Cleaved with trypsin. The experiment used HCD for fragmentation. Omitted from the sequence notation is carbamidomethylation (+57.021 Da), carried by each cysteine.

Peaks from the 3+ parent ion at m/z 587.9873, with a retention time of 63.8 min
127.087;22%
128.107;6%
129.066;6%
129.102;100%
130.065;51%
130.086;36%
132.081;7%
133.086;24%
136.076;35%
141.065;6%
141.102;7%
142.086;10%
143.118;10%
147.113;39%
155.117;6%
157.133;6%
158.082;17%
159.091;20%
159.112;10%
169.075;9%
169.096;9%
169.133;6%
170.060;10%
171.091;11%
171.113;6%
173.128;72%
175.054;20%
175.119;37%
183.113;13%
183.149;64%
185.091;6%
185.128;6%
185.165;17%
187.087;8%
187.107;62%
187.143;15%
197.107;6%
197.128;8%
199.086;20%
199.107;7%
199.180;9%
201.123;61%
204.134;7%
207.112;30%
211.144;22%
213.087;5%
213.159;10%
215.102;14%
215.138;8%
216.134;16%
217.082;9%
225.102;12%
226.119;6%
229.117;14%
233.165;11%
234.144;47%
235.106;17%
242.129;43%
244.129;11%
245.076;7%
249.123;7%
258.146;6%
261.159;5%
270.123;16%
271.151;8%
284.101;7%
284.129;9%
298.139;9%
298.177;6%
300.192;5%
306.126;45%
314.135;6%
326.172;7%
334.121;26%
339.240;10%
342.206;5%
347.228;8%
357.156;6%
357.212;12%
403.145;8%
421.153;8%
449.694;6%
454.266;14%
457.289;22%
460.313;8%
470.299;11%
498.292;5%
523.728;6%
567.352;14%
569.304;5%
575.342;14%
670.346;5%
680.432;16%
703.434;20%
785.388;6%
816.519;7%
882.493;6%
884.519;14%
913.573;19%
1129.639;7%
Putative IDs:
1. M[+15.9949]WSIVTDPIKDLISK, confident, 98%
Calculated mass: 1760.9383 Da
Precursor error: +1.0 ppm
Intensity explained: 35%
Bonds covered: 11 of 14
Observed mass: 1760.940 Da
What each peak is:
147.113	y1 +K
234.144	y2 +S
347.228	y3 +I
460.313	y4 +L
575.342	y5 +D
703.434	y6 +K
816.519	y7 +I
913.573	y8 +P
457.289	y8^2
1129.639	y10 +TD
334.121	b2 +M[+15.9949]W
421.153	b3 +S
129.102	y1-H2O
130.086	y1-NH3
216.134	y2-H2O
270.123	b2-CH4SO
357.156	b3-CH4SO
403.145	b3-H2O
569.304	b5-CH4SO
306.126	a2
300.192	internal SIV
314.135	internal TDP
326.172	internal DPI
339.240	internal PIK
357.212	internal IKD
454.266	internal DPIK
470.299	internal IKDL
567.352	internal PIKDL
680.432	internal PIKDLI
159.091	Imm-W